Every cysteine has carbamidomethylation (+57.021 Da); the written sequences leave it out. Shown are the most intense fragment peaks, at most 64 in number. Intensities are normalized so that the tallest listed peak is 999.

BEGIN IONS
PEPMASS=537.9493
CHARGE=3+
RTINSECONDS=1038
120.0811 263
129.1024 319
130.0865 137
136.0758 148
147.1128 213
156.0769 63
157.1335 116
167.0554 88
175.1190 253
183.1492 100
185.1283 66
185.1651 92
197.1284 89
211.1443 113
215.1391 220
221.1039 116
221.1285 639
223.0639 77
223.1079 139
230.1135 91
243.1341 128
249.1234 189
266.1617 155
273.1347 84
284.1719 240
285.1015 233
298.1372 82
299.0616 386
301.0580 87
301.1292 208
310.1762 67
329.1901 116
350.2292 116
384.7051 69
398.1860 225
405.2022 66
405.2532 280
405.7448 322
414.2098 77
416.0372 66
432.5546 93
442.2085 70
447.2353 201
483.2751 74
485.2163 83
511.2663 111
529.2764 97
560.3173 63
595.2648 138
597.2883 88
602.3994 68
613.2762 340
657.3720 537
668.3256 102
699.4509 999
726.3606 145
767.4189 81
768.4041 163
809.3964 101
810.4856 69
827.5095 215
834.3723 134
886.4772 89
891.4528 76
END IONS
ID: M[+15.9949]HLSQLTQPIYHK (confidence 99%)
Elemental formula: C72H114N20O20S
Theoretical neutral mass: 1610.8239 Da
Precursor mass error: +1.3 ppm
Matched intensity: 39%
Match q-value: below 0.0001
Source protein: SAM-dependent methyltransferase (VSAL_II1103, B6EPZ1)
Position in protein: 1-13
Protein's organism: Aliivibrio salmonicida
Measured neutral mass: 1610.826 Da
Order not fixed by the main ion series: M1-H2
Explained peaks:
129.1024: y1-H2O
130.0865: y1-NH3
136.0758: immonium Y
147.1128: y1
221.1039: b2-CH4SO
266.1617: y2-H2O
284.1719: y2
285.1015: b2
298.1372: b5-H2O++
329.1901: y5++
384.7051: y6-NH3++
398.1860: b3
405.2022: b7-H2O++
414.2098: b7++
447.2353: y3
485.2163: b4
511.2663: internal PIYH
560.3173: y4
595.2648: b5-H2O
613.2762: b5
657.3720: y5
726.3606: b6
768.4041: y6-NH3
809.3964: b7-H2O
886.4772: y7

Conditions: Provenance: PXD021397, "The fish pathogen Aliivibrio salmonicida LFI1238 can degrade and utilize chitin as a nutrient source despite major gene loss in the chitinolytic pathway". The sample material stems from Aliivibrio salmonicida LFI1238. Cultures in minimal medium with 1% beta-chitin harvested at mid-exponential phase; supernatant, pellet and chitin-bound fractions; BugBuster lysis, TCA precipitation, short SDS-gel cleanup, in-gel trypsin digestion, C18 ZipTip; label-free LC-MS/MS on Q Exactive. Sample conditions: strain: LFI1238; medium: minimal medium with 1% beta-chitin as sole carbon source; time: mid-exponential phase. Digested with trypsin. Acquired on Q Exactive with HCD.